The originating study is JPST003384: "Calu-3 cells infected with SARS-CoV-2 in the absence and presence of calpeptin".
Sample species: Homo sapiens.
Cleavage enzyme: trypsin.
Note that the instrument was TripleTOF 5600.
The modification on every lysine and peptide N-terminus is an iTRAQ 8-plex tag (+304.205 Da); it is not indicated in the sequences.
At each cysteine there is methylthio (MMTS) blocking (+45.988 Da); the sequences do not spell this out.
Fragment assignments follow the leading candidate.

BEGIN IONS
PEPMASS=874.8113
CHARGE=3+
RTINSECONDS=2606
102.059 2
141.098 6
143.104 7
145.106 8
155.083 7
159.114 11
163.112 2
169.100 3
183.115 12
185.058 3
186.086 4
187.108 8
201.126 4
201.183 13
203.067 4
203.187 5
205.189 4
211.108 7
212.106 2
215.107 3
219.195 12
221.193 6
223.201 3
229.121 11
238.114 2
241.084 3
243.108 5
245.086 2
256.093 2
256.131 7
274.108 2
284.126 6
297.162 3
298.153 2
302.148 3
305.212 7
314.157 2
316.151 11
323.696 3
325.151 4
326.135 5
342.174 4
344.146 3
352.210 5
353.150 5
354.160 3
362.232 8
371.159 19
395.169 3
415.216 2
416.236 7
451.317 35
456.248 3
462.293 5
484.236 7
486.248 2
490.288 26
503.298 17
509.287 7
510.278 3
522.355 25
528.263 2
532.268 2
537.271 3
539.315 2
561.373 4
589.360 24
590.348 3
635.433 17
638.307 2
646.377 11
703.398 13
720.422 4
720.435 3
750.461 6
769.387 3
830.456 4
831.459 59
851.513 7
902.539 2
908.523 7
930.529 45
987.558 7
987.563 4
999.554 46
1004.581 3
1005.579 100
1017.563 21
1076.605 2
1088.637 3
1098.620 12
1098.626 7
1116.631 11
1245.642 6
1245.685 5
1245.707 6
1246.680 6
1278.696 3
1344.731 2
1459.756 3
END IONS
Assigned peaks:
1005.58 → y7
831.46 → b6
999.55 → b8-18
930.53 → b7
451.32 → y1
490.29 → b2
522.36 → y2
589.36 → b3
1017.56 → b8
635.43 → y3
503.30 → y7(2+)
703.40 → b5
1098.62 → b9-18
1116.63 → b9
646.38 → b4
159.11 → VS-28 internal
316.15 → SVE internal
187.11 → VS internal
362.23 → b1
484.24 → PGTDL internal
908.52 → y6
851.51 → y5
305.21 → cleaved tag
750.46 → y4
1246.68 → b10+i
326.14 → EVD-18 internal
1245.69 → b10
243.11 → GGQ internal
462.29 → a2
186.09 → GQ internal
561.37 → a3
342.17 → QVGG internal
987.56 → y7-18
203.07 → DS internal
344.15 → EVD internal
1459.76 → b12
1088.64 → a9
1278.70 → y10
415.22 → VSVE internal
1076.61 → y8
1344.73 → b11
Sequences that fit:
* GQVGGQVSVEVDSAPGTDLAK, confident, 99%
PTMs: only the fixed ones
Mass error: -0.0 ppm
Cleavages seen: 20 of 20
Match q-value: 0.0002
From protein: Keratin, type I cytoskeletal 19 (KRT19, P08727)
Precursor neutral mass: 2621.412 Da
Stretches of unproven order: none